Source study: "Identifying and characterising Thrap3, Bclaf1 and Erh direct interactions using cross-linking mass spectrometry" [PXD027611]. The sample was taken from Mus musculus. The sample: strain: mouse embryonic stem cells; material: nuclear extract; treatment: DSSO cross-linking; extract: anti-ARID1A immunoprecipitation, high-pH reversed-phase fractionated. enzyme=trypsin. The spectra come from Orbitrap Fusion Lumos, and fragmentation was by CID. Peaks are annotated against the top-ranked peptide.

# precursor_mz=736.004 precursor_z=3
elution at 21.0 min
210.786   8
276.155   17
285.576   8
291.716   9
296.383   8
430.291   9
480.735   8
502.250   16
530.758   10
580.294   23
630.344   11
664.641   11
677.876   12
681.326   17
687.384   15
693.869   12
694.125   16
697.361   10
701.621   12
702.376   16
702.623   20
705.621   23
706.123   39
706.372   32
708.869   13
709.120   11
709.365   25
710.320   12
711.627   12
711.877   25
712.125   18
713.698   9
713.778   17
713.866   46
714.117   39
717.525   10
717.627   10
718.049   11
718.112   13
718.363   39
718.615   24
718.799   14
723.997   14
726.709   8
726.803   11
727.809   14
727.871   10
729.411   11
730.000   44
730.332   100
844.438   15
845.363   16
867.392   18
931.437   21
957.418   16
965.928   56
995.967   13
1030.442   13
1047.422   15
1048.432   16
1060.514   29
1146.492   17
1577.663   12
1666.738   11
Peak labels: 276.16: y2+, 502.25: y4+, 530.76: y9++, 580.29: y10++, 630.34: y5+, 681.33: y12++, 729.41: y6+, 730.00: precursor-H2O+++, 730.33: b6+, 844.44: y7+, 845.36: b7+, 867.39: y15++, 931.44: y16++, 957.42: b17-NH3++, 965.93: b17++, 995.97: y17++, 1030.44: b18++, 1047.42: b9+, 1048.43: b9+ isotope, 1060.51: y9+, 1146.49: b10+
Interpretation: NTEKEQDSDVSEDVKPEEK
Probability: 0.99
Alternatives: -
Calculated mass: 2204.9921 Da
Intensity explained: 41%
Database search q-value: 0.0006
Organism: Mus musculus